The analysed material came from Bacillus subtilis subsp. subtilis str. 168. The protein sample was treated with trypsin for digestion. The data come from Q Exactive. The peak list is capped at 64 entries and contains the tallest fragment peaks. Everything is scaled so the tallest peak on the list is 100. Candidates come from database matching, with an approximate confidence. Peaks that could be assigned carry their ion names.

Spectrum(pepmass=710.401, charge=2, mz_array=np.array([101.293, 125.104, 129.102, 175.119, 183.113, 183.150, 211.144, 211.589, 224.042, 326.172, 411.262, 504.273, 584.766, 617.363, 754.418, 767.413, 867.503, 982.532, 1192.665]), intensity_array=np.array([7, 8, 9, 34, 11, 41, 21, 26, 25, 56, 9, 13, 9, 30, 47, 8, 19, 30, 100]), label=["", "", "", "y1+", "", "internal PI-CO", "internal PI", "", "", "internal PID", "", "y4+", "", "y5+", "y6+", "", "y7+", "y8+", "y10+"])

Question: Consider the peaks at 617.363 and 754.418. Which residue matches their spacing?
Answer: Subtraction gives 137.055, which matches the residue mass of histidine (H) (137.059).

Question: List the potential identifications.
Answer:
1) AGVPIDIHLTLDR | confident, 99%